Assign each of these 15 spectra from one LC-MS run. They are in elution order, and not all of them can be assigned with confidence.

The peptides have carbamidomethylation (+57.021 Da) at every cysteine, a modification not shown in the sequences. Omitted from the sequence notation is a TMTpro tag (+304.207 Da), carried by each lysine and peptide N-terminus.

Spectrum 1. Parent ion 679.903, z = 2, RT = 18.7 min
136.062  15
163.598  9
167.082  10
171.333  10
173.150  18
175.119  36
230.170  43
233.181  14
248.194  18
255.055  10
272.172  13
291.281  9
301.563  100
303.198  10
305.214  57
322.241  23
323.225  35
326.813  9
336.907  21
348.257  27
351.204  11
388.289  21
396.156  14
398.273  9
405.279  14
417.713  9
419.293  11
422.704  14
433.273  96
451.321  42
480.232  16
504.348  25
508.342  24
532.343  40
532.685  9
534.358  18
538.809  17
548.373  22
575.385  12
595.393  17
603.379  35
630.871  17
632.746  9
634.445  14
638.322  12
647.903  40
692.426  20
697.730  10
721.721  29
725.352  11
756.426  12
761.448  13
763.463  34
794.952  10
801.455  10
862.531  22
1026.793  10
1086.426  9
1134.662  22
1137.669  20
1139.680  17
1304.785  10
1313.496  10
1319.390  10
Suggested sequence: QVAGTM(ox)K
Probability correct: 70%
Identified fragments: 433.273: b1; 305.214: tag ion; 451.321: y1; 532.343: b2; 647.903: p-CH4SO++; 603.379: b3; 763.463: y5-CH4SO; 504.348: a2; 862.531: y6-CH4SO; 692.426: y4-CH4SO; 534.358: y2-CH4SO; 405.279: a1; 761.448: b5; 575.385: a3; 756.426: y4

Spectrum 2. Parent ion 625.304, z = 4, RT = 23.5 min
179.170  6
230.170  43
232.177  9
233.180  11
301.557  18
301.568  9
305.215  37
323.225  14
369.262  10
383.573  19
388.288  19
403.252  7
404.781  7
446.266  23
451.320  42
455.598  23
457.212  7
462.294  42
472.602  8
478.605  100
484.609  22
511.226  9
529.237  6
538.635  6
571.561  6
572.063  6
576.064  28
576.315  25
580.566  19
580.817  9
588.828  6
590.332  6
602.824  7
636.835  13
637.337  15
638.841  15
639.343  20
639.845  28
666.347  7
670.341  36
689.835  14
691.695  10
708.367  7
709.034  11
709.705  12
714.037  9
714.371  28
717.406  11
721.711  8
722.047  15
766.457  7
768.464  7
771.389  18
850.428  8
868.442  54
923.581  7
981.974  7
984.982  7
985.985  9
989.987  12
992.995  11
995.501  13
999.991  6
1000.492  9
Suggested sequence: none found

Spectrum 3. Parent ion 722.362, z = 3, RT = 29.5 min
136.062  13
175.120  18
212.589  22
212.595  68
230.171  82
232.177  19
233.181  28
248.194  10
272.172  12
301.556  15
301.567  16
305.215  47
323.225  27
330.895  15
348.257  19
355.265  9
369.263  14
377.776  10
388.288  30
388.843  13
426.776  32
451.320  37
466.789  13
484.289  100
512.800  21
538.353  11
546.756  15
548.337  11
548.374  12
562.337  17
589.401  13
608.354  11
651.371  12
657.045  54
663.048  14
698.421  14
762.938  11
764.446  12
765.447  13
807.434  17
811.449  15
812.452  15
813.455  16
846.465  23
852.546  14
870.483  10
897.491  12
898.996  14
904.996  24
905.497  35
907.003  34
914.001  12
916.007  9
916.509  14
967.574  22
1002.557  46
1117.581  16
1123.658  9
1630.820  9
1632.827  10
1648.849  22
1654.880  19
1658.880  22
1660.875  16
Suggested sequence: unidentified

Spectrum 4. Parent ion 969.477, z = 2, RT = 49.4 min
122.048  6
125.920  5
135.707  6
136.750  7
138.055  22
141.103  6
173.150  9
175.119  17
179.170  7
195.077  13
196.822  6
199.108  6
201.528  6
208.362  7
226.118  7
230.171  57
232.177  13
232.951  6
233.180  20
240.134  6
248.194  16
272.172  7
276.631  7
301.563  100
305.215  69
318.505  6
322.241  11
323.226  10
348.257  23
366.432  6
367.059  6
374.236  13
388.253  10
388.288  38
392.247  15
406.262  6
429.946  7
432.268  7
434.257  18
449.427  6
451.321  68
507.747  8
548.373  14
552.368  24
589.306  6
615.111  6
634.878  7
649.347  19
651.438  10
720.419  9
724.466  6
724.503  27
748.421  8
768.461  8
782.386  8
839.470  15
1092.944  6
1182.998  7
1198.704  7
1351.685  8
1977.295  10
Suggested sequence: no confident match

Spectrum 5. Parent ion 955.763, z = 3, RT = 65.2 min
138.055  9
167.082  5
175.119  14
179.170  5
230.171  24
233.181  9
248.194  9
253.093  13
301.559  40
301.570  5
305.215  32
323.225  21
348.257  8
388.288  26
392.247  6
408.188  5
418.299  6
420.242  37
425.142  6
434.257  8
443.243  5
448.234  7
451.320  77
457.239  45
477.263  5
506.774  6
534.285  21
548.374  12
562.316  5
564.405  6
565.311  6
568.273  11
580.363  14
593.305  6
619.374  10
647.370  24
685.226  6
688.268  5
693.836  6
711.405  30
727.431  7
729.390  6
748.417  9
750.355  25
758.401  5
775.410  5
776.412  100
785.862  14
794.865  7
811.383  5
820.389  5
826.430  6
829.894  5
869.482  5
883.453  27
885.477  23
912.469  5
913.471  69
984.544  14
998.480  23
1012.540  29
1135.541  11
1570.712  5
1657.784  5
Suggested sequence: not identified

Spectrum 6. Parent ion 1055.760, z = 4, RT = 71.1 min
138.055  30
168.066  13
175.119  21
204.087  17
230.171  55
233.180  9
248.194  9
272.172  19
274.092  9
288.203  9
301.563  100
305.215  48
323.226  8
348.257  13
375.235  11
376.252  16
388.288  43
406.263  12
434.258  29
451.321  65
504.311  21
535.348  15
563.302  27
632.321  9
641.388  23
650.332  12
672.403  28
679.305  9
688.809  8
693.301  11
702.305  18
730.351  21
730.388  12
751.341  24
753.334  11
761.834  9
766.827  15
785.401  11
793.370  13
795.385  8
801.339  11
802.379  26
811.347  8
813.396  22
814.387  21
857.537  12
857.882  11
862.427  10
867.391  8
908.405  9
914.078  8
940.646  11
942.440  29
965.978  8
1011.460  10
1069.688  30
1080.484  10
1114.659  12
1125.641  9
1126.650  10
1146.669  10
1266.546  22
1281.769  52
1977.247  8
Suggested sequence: no reliable match

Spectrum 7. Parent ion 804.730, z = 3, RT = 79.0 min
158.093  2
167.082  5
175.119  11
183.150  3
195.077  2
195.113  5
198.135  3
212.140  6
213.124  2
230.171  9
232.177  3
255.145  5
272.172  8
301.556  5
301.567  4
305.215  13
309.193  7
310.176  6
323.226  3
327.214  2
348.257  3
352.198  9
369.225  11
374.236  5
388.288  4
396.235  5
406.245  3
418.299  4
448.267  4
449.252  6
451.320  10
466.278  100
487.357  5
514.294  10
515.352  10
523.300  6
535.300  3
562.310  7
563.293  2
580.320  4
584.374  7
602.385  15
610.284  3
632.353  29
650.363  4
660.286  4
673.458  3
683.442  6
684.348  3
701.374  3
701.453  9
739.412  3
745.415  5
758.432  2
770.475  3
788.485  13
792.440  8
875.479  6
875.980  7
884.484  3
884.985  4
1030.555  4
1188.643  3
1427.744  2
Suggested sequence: unknown

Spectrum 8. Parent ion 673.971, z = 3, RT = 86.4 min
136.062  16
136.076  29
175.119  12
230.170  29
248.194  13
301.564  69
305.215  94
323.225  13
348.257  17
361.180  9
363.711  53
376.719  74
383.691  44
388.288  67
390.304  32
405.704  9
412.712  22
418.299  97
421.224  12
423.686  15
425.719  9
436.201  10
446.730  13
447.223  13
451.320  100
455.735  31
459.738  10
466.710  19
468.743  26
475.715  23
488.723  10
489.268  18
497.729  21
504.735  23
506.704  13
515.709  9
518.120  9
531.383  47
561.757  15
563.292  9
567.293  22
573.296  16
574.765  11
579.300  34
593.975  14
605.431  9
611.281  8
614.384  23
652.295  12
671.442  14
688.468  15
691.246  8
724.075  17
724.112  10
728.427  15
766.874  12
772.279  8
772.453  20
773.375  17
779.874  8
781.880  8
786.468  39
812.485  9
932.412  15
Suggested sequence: not identified

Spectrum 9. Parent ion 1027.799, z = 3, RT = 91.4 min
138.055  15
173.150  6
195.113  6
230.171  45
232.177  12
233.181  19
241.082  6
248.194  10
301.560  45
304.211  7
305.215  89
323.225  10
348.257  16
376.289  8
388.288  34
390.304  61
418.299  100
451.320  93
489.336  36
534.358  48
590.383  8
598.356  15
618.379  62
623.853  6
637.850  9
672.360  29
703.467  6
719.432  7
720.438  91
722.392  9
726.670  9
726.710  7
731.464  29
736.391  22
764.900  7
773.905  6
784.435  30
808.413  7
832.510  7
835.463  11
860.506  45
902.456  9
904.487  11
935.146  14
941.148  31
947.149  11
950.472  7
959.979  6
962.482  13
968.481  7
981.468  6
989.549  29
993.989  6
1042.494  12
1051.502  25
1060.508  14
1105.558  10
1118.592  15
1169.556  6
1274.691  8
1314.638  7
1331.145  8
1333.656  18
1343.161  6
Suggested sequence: IAELEEERS(ph)QGSTSNS(ph)DWM(ox)K
Probability correct: 90%
PTMs: phosphorylation on S9, phosphorylation on S16 and oxidation on M19
Intensity explained: 64%
Identified fragments: 418.299: b1; 451.320: y1; 720.438: y3-CH4SO; 305.215: tag ion; 618.379: b3; 390.304: a1; 534.358: y2-CH4SO; 860.506: b5; 489.336: b2; 784.435: y3; 731.464: b4; 672.360: b9-H3PO4++; 989.549: b6; 736.391: b10-H3PO4++; 1118.592: b7; 598.356: y2; 835.463: y4-CH4SO; 902.456: b14-H3PO4++; 637.850: b8++; 590.383: a3; 1274.691: b8; 968.481: y5-H3PO4; 764.900: b11-H3PO4++; 832.510: a5; 808.413: b12-H3PO4++; 1169.556: y7-H3PO4; 703.467: a4

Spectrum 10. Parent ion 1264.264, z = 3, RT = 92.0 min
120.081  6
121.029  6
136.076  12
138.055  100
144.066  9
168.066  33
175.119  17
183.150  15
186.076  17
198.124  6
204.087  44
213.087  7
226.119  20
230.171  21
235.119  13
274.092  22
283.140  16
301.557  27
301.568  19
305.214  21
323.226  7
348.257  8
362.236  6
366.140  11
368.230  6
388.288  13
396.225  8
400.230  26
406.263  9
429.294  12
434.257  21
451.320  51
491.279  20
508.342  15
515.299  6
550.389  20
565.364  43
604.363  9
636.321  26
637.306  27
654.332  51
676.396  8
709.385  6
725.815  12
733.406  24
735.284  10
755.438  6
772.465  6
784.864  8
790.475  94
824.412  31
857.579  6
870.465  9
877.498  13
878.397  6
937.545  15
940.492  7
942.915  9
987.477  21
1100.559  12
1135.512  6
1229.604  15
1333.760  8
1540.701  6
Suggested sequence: not identified

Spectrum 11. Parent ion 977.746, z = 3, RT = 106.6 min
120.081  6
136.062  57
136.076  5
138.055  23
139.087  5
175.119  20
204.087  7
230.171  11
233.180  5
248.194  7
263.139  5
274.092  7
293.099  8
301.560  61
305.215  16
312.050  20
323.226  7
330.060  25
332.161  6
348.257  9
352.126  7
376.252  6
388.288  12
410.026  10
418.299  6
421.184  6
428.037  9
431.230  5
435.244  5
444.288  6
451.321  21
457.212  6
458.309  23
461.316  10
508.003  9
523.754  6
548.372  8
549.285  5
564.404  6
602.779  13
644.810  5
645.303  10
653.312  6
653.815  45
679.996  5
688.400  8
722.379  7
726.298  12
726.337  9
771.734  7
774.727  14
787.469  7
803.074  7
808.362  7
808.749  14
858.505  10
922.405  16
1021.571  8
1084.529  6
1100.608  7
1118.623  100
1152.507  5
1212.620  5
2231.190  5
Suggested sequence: unassigned

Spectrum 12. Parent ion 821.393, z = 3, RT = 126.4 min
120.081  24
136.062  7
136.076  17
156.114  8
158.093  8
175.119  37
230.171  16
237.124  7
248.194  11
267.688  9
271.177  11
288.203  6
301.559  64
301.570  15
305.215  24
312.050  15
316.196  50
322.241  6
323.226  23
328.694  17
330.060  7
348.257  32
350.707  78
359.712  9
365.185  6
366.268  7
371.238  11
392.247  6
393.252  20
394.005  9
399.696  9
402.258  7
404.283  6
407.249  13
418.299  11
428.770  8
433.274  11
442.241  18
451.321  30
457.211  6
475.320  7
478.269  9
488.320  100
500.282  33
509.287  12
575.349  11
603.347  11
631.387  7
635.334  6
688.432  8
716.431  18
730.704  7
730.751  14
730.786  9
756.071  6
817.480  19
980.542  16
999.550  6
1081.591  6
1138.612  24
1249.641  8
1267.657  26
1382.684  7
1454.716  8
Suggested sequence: RTS(ph)S(ph)IADEGTYTLDSILR
Probability correct: 90%
Alternatives: RT(ph)SS(ph)IADEGTYTLDSILR, 10%
Positional isomers that this scan does not fully resolve.
PTMs: phosphorylation on S3 and phosphorylation on S4
Intensity explained: 39%
Identified fragments (first sequence): 488.320: y4; 316.196: b3-H3PO4++; 175.119: y1; 1267.657: y11; 305.215: tag ion; 1138.612: y10; 817.480: y7; 716.431: y6; 136.076: Imm-Y; 980.542: y8; 271.177: y2-NH3; 603.347: y5; 399.696: b4-H3PO4++; 158.093: y1-NH3; 1249.641: y11-H2O; 631.387: b3-H3PO4; 1382.684: y12; 365.185: b3++; 1081.591: y9; 288.203: y2

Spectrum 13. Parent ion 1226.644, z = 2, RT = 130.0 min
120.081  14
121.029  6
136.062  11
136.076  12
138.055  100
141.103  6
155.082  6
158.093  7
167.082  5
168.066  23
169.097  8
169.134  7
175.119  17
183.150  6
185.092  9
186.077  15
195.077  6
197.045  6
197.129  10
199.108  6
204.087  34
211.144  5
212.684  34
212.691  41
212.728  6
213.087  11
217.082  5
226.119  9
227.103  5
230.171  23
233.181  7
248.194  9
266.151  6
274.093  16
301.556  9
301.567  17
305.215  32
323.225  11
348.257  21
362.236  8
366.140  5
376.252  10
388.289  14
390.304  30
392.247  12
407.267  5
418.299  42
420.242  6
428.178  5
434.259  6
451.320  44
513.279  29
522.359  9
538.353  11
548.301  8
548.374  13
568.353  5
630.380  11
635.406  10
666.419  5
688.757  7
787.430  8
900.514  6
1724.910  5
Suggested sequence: unknown

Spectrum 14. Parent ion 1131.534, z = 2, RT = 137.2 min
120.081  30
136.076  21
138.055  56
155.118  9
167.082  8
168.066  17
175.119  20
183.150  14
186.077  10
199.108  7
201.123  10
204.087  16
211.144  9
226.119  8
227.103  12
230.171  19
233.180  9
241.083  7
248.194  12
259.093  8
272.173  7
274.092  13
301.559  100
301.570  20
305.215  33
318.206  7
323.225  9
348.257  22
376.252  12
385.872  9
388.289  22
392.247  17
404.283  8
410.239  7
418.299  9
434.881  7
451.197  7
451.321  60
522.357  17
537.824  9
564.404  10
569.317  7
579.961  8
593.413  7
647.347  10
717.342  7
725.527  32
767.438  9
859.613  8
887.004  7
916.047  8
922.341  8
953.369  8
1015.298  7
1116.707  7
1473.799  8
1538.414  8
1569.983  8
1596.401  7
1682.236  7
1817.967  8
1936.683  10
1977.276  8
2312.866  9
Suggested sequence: not identified

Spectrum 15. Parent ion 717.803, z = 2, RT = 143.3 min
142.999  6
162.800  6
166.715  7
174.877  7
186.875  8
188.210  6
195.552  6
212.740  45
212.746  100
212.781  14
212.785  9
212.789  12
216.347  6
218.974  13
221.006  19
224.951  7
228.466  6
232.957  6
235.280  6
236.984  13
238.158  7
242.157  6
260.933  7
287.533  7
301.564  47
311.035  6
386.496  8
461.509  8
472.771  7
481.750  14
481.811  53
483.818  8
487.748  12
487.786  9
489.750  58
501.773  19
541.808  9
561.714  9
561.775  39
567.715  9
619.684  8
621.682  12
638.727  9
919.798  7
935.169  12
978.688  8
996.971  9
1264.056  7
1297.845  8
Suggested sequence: no reliable match

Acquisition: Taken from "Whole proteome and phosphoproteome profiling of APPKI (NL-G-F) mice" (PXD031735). The sample derives from Mus musculus. Sample details: material: brain. Proteolysis was carried out with trypsin. MS2 spectra: HCD, acquired on Q Exactive HF.